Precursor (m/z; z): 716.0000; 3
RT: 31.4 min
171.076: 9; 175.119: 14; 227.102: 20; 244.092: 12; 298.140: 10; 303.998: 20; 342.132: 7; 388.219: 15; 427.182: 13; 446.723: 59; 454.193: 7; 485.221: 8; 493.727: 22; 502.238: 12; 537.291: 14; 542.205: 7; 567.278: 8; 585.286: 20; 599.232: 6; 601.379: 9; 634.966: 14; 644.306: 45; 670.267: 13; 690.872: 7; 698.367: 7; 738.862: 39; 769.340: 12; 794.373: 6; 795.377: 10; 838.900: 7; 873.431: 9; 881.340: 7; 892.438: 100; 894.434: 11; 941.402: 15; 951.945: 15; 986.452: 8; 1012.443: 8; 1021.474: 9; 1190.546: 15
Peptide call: GADPEAEPSTGLEPGSNPHQR - fairly high, 90%
Modifications: none | Elemental formula: C88H136N28O35 | Theoretical neutral mass: 2144.9723 Da | Precursor error: +2.7 ppm | Explained intensity: 61% | Bonds covered: 8 of 20 | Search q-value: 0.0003 | Protein match: Aprataxin (APTX, A0AAA9T279) | Organism: Bos taurus | Observed mass: 2144.978 Da | Residues the ladder does not order: G1-D3, P4-E5, A6-E7, P8-L12, G15-N17, P18-Q20
Fragment annotation:
- 892.438: y8
- 446.723: y8²⁺
- 738.862: y14²⁺
- 227.102: internal PE
- 585.286: internal PSTGLE
- 951.945: y18²⁺
- 634.966: y18³⁺
- 175.119: y1
- 537.291: y4
- 670.267: b7
- 427.182: internal PEAE
- 502.238: y9-H2O²⁺
- 244.092: b3
- 298.140: internal PEA
- 795.377: y7
- 1021.474: y9
- 342.132: internal DPE
- 838.900: y16²⁺
- 794.373: y15-H2O²⁺

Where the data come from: The specimen is from Bos taurus. Digestion: trypsin. Instrument and fragmentation method: Q Exactive, HCD.